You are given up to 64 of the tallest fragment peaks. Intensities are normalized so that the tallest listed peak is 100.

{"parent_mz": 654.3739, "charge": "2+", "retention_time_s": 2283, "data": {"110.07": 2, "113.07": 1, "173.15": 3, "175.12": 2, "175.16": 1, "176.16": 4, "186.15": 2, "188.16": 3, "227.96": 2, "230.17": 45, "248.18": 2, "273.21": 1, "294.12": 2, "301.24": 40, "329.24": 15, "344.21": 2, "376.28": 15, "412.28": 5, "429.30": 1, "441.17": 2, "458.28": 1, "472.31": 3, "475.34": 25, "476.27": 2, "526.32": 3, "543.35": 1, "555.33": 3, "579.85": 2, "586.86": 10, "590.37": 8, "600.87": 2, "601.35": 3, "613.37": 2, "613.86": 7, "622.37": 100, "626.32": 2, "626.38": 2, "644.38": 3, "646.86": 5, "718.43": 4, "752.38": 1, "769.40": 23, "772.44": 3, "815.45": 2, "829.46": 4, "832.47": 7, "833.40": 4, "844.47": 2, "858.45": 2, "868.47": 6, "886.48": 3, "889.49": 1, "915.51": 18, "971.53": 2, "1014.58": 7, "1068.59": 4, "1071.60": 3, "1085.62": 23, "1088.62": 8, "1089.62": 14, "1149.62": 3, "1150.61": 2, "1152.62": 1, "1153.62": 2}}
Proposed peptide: (tmt)-VM(ox)NQDVK(tmt)
Probability correct: 0.99
Modified residues: a TMT 6/10/11-plex tag on the N-terminus, oxidation on M2 and a TMT 6/10/11-plex tag on K7; Molecular formula: C50[13C]8H100N12[15N]2O17S; Monoisotopic mass: 1306.7321 Da; Share of listed intensity explained: 66%; Bond coverage: 6 of 6; Observed mass: 1306.733 Da
Annotated peaks: {"prec-CH4SO++": 622.37, "intact tag": 230.17, "a(1)": 301.24, "y(2)": 475.34, "b(5)-CH4SO": 769.40, "y(6)-CH4SO": 915.51, "b(1)": 329.24, "y(1)": 376.28, "y(3)": 590.37, "y(5)": 832.47, "b(6)-CH4SO": 868.47, "b(2)-CH4SO": 412.28, "y(4)": 718.43, "b(5)": 833.40, "b(3)-CH4SO": 526.32, "y(5)-NH3": 815.45, "b(2)": 476.27}

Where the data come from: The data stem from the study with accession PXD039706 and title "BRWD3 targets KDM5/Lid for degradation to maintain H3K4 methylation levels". Biological source: Drosophila melanogaster. Sample conditions: material: embryos; time: 18-24 h after egg laying; extract: anti-HA immunoprecipitation; mixed conditions: BRWD3-HA IP and Oregon-R control IP, 3 replicates each. Protease: trypsin. Mass spectrometer: Orbitrap Fusion. Fragmentation method: HCD.